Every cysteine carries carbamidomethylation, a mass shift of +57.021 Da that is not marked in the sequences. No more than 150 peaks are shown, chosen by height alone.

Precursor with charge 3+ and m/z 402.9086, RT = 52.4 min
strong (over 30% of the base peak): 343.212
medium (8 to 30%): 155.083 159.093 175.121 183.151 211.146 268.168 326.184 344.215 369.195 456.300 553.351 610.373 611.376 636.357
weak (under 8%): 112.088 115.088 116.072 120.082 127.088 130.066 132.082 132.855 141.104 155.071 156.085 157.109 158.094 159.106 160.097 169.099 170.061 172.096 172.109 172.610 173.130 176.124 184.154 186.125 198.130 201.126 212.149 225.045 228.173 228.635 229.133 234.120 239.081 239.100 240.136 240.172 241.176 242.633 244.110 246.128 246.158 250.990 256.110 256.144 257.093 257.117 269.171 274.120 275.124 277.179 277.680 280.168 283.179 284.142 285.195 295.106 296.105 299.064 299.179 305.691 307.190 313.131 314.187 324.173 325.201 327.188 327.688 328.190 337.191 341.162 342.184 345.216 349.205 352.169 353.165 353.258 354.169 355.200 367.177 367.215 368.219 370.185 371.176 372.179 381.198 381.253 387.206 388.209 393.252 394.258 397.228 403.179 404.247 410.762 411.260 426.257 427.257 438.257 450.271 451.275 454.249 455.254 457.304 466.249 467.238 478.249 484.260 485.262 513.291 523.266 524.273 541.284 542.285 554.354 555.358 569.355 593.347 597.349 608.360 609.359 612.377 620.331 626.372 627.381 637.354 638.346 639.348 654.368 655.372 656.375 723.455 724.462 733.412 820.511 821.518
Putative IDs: {"WSIPLGPIPAR": "99%"}
Mods: none; Elemental formula: C58H91N15O13; Calculated mass: 1205.6921 Da; Bonds covered: 9 of 10; Protein's organism: Homo sapiens; Neutral mass: 1205.704 Da; Residues the ladder does not order: W1-S2
Ion assignments:
  175.121 y1 +R
  246.158 y2 +A
  343.212 y3 +P
  172.109 y3^2
  456.300 y4 +I
  553.351 y5 +P
  277.179 y5^2
  610.373 y6 +G
  305.691 y6^2
  723.455 y7 +L
  820.511 y8 +P
  410.762 y8^2
  274.120 b2 +WS
  387.206 b3 +I
  484.260 b4 +P
  597.349 b5 +L
  654.368 b6 +G
  157.109 y1-H2O
  158.094 y1-NH3
  229.133 y2-NH3
  325.201 y3-H2O
  326.184 y3-NH3
  593.347 y6-NH3
  256.110 b2-H2O
  369.195 b3-H2O
  466.249 b4-H2O
  636.357 b6-H2O
  733.412 b7-H2O
  246.128 a2
  626.372 a6
  127.088 int(GP-CO)
  141.104 int(PA-CO)
  155.083 int(GP)
  169.099 int(PA)
  173.130 int(SI-CO)
  183.151 int(IP-CO)
  201.126 int(SI)
  211.146 int(IP)
  268.168 int(PLG)
  381.253 int(IPLG)
  112.088 immonium R-NH3
  159.093 immonium W
  156.085 int(GP) 13C
  160.097 immonium W 13C
  172.610 y3^2 13C
  176.124 y1 13C
  184.154 int(IP-CO) 13C
  212.149 int(IP) 13C
  269.171 int(PLG) 13C
  275.124 b2 13C
  277.680 y5^2 13C
  327.188 y3-NH3 13C
  328.190 y3-NH3 13C2
  344.215 y3 13C
  345.216 y3 13C2
  388.209 b3 13C
  411.260 y8^2 13C
  457.304 y4 13C
  485.262 b4 13C
  554.354 y5 13C
  555.358 y5 13C2
  611.376 y6 13C
  612.377 y6 13C2
  627.381 a6 13C
  655.372 b6 13C
  656.375 b6 13C2
  724.462 y7 13C
  821.518 y8 13C

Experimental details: The sample is from Homo sapiens. Protease for the digest: trypsin. Fragmented using HCD.